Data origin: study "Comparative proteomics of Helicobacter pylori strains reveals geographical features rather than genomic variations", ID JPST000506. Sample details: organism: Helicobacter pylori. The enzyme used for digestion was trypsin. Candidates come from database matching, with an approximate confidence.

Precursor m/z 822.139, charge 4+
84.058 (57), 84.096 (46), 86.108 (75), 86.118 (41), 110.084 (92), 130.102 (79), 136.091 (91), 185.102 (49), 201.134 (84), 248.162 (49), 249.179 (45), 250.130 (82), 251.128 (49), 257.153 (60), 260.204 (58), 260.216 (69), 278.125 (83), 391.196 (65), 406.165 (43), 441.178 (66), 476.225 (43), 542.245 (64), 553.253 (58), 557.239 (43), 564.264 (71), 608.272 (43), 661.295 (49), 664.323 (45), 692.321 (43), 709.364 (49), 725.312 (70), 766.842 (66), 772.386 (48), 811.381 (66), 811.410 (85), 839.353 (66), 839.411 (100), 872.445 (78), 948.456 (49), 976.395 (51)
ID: RFMEQFHESEQTTTNISYAIYNYLATK
Match confidence: 90%
Other possibilities: nothing close
PTMs: none; Calculated monoisotopic mass: 3284.5448 Da; Intensity explained: 35%; Neutral mass: 3284.527 Da; Order taken from the database: R1-E4, H7-E8, S9-E10, T12-I20, N22-A25, T26-K27
Annotated peaks: y2 at 248.16, internal-IYN at 391.20, b10(3+) at 441.18, internal-EQFH at 542.25, b8(2+) at 553.25, b4 at 564.26, b10(2+) at 661.30, a5 at 664.32, b5 at 692.32, y6 at 709.36, b11(2+) at 725.31, b12-H2O(2+) at 766.84, b6 at 839.41, y7 at 872.45